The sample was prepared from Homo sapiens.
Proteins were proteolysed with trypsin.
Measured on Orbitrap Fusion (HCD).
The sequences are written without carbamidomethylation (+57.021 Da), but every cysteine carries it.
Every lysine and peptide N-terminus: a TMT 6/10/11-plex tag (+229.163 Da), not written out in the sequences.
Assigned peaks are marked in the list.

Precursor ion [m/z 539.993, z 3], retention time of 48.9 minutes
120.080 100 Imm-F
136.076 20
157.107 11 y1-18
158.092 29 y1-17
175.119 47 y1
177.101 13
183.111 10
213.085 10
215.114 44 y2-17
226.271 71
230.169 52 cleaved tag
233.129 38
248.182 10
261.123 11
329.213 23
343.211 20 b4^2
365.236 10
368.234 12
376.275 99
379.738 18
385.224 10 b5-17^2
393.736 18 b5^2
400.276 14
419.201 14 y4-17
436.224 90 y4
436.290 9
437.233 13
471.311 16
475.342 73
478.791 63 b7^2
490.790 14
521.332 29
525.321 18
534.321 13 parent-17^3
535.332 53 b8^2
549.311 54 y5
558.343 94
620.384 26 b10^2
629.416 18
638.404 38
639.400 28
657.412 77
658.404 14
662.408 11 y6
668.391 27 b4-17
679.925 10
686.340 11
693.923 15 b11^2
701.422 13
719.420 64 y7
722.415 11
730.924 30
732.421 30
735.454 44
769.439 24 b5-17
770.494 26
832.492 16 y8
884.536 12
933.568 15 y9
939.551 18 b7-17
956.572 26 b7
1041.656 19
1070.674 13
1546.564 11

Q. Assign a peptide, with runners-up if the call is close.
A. IRGETLGLIGFGR
Confidence: 0.98

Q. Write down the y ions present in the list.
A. y1, y4, y5, y6, y7, y8 and y9.

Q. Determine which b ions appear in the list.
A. b4, b5, b7, b8, b10 and b11.

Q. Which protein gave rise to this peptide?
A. C-terminal-binding protein 2 (CTBP2, P56545), residues 178 to 190.